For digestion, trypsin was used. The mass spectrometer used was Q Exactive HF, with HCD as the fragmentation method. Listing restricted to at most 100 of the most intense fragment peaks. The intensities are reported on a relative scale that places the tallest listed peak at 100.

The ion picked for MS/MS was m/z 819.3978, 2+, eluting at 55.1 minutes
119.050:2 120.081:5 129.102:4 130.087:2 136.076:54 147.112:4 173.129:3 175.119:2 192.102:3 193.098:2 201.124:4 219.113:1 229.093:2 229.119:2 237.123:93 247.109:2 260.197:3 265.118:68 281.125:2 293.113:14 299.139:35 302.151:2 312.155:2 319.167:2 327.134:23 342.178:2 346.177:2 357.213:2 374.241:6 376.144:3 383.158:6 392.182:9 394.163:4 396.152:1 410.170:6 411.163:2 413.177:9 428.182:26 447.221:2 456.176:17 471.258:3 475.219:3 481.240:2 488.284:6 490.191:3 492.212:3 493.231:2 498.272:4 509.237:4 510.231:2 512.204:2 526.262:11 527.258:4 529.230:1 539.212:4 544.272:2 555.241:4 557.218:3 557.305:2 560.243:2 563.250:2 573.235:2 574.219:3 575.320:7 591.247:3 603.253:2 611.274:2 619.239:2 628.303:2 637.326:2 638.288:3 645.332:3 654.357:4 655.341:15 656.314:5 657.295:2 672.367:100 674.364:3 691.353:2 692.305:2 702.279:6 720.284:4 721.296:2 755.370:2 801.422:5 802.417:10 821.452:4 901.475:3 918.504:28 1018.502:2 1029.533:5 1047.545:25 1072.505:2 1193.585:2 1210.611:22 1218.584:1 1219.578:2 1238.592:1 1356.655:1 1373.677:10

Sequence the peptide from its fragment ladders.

The neutral mass is 1636.781 Da for the 2+ precursor at m/z 819.3978.

Series: y; read from: C-terminus; start: water plus a proton (19.018):
y1 147.112: +128.094 = K
y2 260.197: +113.085 = L/I
y3 374.241: +114.044 = N
y4 488.284: +114.043 = N
y5 575.320: +87.036 = S
y6 672.367: +97.047 = P
y8 918.504: +246.137 = a gap consistent with F + V
y9 1047.545: +129.041 = E
y10 1210.611: +163.066 = Y
y11 1373.677: +163.066 = Y
MH+ exceeds the last y ion by 264.11, corresponding to a gap consistent with T + Y

The b series goes from the N-terminus, and its starting value is a proton (1.007):
b2 265.118: +264.111 = a gap consistent with T + Y
b3 428.182: +163.064 = Y
b4 591.247: +163.065 = Y
b5 720.284: +129.037 = E

That gives {264.111}YYE{246.137}PSNNLK; these steps do not settle the rest. Mass does not tell L from I, so L stands for either.

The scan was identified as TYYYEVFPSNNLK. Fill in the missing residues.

- TY: calculated 264.111, observed 264.111
- VF: calculated 246.137, observed 246.137
The peptide's calculated mass is 1636.777 Da.

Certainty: 99%
Peaks accounted for: [(672.367, "y6"), (237.123, "a2"), (265.118, "b2"), (136.076, "imm. Y"), (299.139, "int(YY-CO)"), (918.504, "y8"), (428.182, "b3"), (1047.545, "y9"), (327.134, "int(YY)"), (1210.611, "y10"), (456.176, "int(YYE)"), (655.341, "y6-NH3"), (293.113, "int(YE)"), (526.262, "int(PSNNL)"), (802.417, "y7-NH3"), (1373.677, "y11"), (392.182, "int(YEV)"), (413.177, "int(PSNN)"), (575.320, "y5"), (410.170, "b3-H2O"), (702.279, "b5-H2O"), (374.241, "y3"), (488.284, "y4"), (1029.533, "y9-H2O"), (120.081, "imm. F"), (801.422, "y7-H2O"), (654.357, "y6-H2O"), (147.112, "y1"), (555.241, "int(YYEV)"), (720.284, "b5"), (129.102, "y1-H2O"), (201.124, "int(EV-CO)"), (591.247, "b4"), (260.197, "y2"), (901.475, "y8-NH3"), (471.258, "y4-NH3"), (229.119, "int(EV)"), (1193.585, "y10-NH3"), (619.239, "int(YYYE)"), (130.087, "y1-NH3"), (563.250, "a4"), (357.213, "y3-NH3"), (557.305, "y5-H2O"), (229.093, "int(NN)"), (573.235, "b4-H2O"), (342.178, "int(NNL)"), (247.109, "b2-H2O"), (1356.655, "y11-NH3")]